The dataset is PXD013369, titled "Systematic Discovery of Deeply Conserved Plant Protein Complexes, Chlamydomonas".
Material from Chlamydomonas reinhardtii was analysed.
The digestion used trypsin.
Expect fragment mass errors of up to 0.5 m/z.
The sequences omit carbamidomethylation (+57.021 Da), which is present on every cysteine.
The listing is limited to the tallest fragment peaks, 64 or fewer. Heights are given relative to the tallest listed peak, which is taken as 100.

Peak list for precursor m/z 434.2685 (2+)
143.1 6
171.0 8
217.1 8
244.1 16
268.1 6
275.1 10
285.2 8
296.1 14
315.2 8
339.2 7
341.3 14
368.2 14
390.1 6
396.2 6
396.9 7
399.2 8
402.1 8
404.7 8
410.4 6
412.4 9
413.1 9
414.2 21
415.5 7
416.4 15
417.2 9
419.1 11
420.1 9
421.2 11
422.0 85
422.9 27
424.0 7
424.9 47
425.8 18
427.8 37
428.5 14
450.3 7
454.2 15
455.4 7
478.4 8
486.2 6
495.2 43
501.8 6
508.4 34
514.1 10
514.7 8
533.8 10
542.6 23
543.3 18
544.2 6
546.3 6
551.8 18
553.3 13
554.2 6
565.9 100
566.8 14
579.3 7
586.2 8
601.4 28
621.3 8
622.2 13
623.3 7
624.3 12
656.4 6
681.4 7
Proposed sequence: GEKVPLPK [90%]
Modifications: none | Molecular formula: C40H70N10O11 | Calculated mass: 866.5226 Da | Precursor mass error: -0.1 ppm | Intensity explained: 18% | Backbone bonds with an ion: 4 of 7 | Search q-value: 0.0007 | Protein match: ATP synthase subunit beta, mitochondrial (ATP2, P38482) | Position in protein: 566-573
Interpreted peaks: y2 244.1; y4 454.2; y5 553.3; y6 681.4; y6(2+) 341.3; b3 315.2; b4 414.2; b6 624.3; y3-18 339.2; b4-18 396.2; precursor-18(2+) 424.9; y5+i 554.2